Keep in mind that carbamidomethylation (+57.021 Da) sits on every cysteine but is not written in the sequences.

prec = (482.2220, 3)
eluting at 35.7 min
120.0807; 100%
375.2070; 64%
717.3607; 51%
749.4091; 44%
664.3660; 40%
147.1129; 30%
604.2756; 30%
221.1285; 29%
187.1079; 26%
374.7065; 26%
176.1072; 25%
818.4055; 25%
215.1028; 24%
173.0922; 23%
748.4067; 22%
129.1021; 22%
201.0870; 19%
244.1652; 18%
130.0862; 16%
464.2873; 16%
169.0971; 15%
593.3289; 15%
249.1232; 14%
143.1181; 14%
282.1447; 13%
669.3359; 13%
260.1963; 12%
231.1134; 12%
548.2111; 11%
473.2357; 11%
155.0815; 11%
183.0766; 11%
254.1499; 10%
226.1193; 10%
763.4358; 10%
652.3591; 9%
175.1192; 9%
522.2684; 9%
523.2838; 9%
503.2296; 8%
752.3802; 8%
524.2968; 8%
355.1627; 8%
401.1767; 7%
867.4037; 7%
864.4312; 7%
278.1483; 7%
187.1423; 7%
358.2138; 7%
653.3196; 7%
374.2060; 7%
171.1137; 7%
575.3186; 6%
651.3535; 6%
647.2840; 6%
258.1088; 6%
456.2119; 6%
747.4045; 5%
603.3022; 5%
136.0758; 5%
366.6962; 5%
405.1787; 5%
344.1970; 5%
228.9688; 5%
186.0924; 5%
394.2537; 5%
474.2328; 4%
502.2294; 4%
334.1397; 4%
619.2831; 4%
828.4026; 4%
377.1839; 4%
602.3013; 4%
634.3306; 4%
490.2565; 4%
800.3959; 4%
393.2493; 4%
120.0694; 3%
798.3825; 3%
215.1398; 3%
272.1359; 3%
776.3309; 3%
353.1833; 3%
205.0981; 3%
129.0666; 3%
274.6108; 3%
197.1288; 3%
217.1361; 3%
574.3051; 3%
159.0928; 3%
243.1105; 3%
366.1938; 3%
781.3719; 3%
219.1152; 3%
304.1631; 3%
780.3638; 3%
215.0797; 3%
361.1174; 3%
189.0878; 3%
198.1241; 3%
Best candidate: RDEM[Oxidation]VEFFAER (0.99)
Modifications: oxidation on M4
Formula: C62H93N17O21S
Error: -0.8 ppm
Explained intensity: 15%
Backbone bonds with an ion: 8 of 10
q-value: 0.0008
Peak assignments: 120.08 is Imm-F, 175.12 is y1, 272.14 is b2, 274.61 is b4++, 304.16 is y2, 401.18 is b3, 522.27 is y4, 548.21 is b4, 647.28 is b5, 669.34 is y5, 776.33 is b6, 780.36 is y6-H2O, 798.38 is y6

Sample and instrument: Experimental condition: organism: Metallosphaera javensis and Candidatus Micrarchaeota ARM-1; material: whole cells; treatment: co-culture with symbiont ARM-1. Digest: trypsin. The fragmentation method was HCD, and the measurements were made on Orbitrap Exploris 480.